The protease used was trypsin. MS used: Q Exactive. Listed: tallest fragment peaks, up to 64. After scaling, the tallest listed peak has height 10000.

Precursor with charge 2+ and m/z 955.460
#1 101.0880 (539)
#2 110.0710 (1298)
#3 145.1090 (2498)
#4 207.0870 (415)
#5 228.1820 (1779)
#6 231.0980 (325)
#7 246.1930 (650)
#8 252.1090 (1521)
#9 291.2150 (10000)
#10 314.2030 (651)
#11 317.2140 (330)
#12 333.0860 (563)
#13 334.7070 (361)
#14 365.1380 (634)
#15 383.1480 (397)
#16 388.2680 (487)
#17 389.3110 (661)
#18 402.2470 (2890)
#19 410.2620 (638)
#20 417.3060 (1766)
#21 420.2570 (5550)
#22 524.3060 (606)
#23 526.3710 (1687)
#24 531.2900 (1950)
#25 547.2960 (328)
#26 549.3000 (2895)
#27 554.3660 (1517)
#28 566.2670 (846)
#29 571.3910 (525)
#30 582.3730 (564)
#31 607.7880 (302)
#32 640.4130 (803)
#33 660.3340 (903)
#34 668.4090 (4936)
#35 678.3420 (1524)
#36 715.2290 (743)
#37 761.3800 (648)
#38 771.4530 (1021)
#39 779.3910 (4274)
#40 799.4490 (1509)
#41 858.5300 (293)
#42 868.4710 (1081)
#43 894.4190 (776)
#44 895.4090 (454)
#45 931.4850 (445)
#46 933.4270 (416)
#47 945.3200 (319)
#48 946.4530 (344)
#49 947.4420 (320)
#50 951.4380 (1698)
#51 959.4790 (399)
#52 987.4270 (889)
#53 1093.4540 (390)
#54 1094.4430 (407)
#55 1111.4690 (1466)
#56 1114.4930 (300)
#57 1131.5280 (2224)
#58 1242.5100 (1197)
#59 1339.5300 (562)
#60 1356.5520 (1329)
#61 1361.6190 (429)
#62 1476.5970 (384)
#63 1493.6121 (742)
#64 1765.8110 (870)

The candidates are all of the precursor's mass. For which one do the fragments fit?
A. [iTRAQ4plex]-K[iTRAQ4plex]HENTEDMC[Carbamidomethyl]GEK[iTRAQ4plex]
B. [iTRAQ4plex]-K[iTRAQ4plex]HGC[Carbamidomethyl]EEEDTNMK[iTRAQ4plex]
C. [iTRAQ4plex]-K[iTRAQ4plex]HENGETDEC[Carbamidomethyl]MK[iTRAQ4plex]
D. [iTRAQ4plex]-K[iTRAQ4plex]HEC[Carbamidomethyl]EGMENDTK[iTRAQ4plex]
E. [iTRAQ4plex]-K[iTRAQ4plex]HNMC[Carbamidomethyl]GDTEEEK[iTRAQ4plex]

[iTRAQ4plex]-K[iTRAQ4plex]HNMC[Carbamidomethyl]GDTEEEK[iTRAQ4plex], option E.

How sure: 0.99
Annotation: y1 +K[iTRAQ4plex] 291.2150 | y2 +E 420.2570 | y3 +E 549.3000 | y4 +E 678.3420 | y5 +T 779.3910 | y6 +D 894.4190 | y7 +G 951.4380 | y8 +C[Carbamidomethyl] 1111.4690 | y9 +M 1242.5100 | y10 +N 1356.5520 | y11 +H 1493.6121 | b1 +[iTRAQ4plex]-K[iTRAQ4plex] 417.3060 | b2 +H 554.3660 | b3 +N 668.4090 | b4 +M 799.4490 | b5 +C[Carbamidomethyl] 959.4790 | b7 +GD 1131.5280 | b7^2+ 566.2670 | b9 +TE 1361.6190 | y2-18 402.2470 | y3-18 531.2900 | y4-18 660.3340 | y5-18 761.3800 | y7-18 933.4270 | y8-18 1093.4540 | y8-17 1094.4430 | y10-17 1339.5300 | y11-17 1476.5970 | b7-17 1114.4930 | b8-18^2+ 607.7880 | a1 389.3110 | a2 526.3710 | a3 640.4130 | a4 771.4530 | a5 931.4850 | parent-18^2+ 946.4530 | int(TE) 231.0980 | int(HN) 252.1090 | int(C[Carbamidomethyl]GD) 333.0860 | int(HNM) 383.1480 | imm H 110.0710 | tag ion 145.1090